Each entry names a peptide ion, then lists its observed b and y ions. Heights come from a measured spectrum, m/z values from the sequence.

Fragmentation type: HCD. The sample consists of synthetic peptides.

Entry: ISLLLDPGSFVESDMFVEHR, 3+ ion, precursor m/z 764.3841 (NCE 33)
    {175.1190, 0.25} y1
    {201.1234, 0.46} b2
    {312.1779, 0.38} y2
    {314.2074, 0.50} b3
    {409.7025, 0.02} y6++
    {427.2915, 0.15} b4
    {441.2205, 0.25} y3
    {540.2889, 0.20} y4
    {540.3755, 0.01} b5
    {575.2533, 0.01} y9++
    {624.7875, 0.03} y10++
    {655.4025, 0.02} b6
    {687.3573, 0.18} y5
    {698.3217, 0.04} y11++
    {741.8377, 0.04} y12++
    {770.3484, 0.06} y13++
    {818.3978, 0.37} y6
    {818.8748, 1.00} y14++
    {876.3883, 0.10} y15++
    {932.9304, 0.02} y16++
    {933.4247, 0.23} y7
    {1020.4567, 0.64} y8
    {1089.5304, 0.03} y19++
    {1149.4994, 0.90} y9
    {1248.5677, 0.53} y10
    {1395.6361, 0.24} y11
    {1482.6682, 0.10} y12
    {1539.6897, 0.10} y13
    {1636.7424, 0.19} y14
    {1751.7694, 0.02} y15

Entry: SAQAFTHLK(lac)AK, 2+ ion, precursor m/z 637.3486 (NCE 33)
    {147.1128, 0.36} y1
    {159.0764, 0.35} b2
    {218.1499, 0.31} y2
    {287.1350, 0.54} b3
    {358.1721, 0.28} b4
    {418.2660, 0.49} y3
    {494.2847, 0.12} y8++
    {531.3501, 0.39} y4
    {558.3140, 0.21} y9++
    {593.8326, 0.13} y10++
    {668.4090, 0.54} y5
    {769.4567, 0.56} y6
    {916.5251, 1.00} y7
    {987.5622, 0.95} y8
    {1056.5472, 0.20} b9
    {1115.6207, 0.12} y9
    {1127.5844, 0.12} b10

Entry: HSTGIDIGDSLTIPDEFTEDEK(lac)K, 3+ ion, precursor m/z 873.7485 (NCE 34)
    {147.1128, 0.12} y1
    {225.0982, 0.12} b2
    {347.2289, 0.22} y2
    {476.2715, 0.10} y3
    {492.2251, 0.18} b10++
    {496.2514, 0.18} b5
    {591.2985, 0.13} y4
    {611.2784, 0.25} b6
    {655.2933, 0.17} y10++
    {720.3410, 0.14} y5
    {724.3624, 0.26} b7
    {821.3887, 0.16} y6
    {896.4108, 0.28} b9
    {968.4571, 0.26} y7
    {983.4429, 0.32} b10
    {1097.4998, 0.21} y8
    {1212.5266, 0.21} y9
    {1309.5795, 1.00} y10

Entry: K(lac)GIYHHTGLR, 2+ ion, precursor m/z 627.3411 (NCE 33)
    {175.1190, 0.29} y1
    {258.1448, 0.51} b2
    {360.6986, 0.48} y6++
    {371.2289, 1.00} b3
    {442.2303, 0.32} y7++
    {446.2722, 0.78} y4
    {498.7723, 0.50} y8++
    {583.3311, 0.84} y5
    {720.3900, 0.89} y6
    {883.4533, 0.68} y7
    {1053.5588, 0.29} y9